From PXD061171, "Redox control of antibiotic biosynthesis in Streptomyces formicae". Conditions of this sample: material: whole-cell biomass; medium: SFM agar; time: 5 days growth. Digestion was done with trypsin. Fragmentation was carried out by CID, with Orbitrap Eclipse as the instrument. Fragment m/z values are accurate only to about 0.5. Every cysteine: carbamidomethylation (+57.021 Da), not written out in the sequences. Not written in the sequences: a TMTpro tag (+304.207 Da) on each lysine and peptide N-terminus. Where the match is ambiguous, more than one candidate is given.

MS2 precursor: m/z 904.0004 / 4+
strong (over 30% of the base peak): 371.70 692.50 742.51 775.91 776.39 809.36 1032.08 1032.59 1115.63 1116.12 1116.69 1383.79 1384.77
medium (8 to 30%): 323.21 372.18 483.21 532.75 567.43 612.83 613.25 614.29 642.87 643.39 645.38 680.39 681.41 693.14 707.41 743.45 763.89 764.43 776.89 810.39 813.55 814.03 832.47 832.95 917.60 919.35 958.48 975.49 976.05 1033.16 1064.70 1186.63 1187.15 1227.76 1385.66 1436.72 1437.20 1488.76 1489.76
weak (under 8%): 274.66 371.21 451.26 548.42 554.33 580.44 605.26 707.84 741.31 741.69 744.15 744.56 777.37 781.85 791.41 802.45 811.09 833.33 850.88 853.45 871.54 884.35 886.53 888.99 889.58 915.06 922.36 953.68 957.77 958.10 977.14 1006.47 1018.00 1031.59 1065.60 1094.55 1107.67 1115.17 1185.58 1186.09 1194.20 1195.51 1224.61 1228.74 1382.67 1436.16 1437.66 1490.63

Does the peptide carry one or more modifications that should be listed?
No, none to report.

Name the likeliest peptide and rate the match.
LAELADFYGVPVQELLPGTAPGGAAEPPPK
Posterior probability: 99%

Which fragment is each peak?
m/z 775.91: y14 2+
m/z 742.51: y4
m/z 1383.79: b10
m/z 371.70: y4 2+
m/z 1032.08: b16 2+
m/z 1384.77: b10 iso1
m/z 692.50: b10 2+
m/z 1115.63: y20 2+
m/z 975.49: b15 2+
m/z 743.45: y4 iso1
m/z 1436.72: y13-NH3 or b26 2+
m/z 832.95: y15 2+
m/z 612.83: y10 2+
m/z 917.60: b6
m/z 323.21: y3 2+
m/z 1064.70: b7
m/z 1227.76: b8
m/z 645.38: y3
m/z 548.42: y2
m/z 953.68: y17 2+
m/z 1224.61: y10
m/z 451.26: y1
m/z 1228.74: b8 iso1
m/z 871.54: y5
m/z 274.66: y2 2+
m/z 853.45: y5-H2O
m/z 888.99: y16 2+
m/z 802.45: b5
m/z 1065.60: b7 iso1